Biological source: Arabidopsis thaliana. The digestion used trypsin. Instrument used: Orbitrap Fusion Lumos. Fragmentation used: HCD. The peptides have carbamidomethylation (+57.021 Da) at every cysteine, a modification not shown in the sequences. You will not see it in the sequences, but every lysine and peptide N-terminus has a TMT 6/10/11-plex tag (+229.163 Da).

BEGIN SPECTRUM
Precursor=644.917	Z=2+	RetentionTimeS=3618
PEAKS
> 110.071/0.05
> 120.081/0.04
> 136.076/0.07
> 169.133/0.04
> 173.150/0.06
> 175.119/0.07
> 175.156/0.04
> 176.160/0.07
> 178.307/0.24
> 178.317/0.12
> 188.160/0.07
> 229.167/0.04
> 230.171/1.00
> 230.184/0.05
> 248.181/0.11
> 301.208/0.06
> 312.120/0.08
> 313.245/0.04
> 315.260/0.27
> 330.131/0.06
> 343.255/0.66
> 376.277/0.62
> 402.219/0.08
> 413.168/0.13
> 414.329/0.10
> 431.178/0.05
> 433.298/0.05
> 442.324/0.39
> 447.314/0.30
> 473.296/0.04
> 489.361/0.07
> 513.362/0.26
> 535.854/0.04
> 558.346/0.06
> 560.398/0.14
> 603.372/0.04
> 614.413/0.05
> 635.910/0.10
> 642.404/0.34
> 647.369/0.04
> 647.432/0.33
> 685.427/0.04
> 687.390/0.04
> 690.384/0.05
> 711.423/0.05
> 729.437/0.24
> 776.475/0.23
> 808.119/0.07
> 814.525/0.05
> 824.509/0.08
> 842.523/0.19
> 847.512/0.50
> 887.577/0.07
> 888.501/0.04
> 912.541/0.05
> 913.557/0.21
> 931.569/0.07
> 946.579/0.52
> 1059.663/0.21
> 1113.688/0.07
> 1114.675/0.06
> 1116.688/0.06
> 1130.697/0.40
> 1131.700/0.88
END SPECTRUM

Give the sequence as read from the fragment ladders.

Precursor record: m/z 644.917 | charge 2+ | neutral mass 1287.819 Da.

Start at 19.018 (water plus a proton) and follow the y series from the C-terminus:
y1 376.277: +357.259 = K(+229.16)
y2 447.314: +71.037 = A
y3 560.398: +113.084 = L/I
y4 647.432: +87.034 = S
y5 776.475: +129.043 = E
y6 847.512: +71.037 = A
y7 946.579: +99.067 = V
How far from the last y ion to MH+? 342.25 = L/I with the terminal +229.16

b series, N-terminal end first, starting from the mass of a proton (1.007):
b1 343.255: +342.248 = L/I with the terminal +229.16
b2 442.324: +99.069 = V
b3 513.362: +71.038 = A
b4 642.404: +129.042 = E
b5 729.437: +87.033 = S
b6 842.523: +113.086 = L/I
b7 913.557: +71.034 = A
Going from the last b ion to the whole peptide (MH+ minus water): 357.26 = K(+229.16)

Result: LVAESLAK, 1287.817 Da (calculated). The masses do not tell L from I, so that choice is not read from the ladders.

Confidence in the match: 0.99
Annotation: whole tag = 230.171, a1 = 315.260, b1 = 343.255, y1 = 376.277, a2 = 414.329, b2 = 442.324, y2 = 447.314, b3 = 513.362, y3 = 560.398, a4 = 614.413, parent-18^2 = 635.910, b4 = 642.404, y4 = 647.432, b5-18 = 711.423, b5 = 729.437, y5 = 776.475, a6 = 814.525, b6-18 = 824.509, b6 = 842.523, y6 = 847.512, b7 = 913.557, y7 = 946.579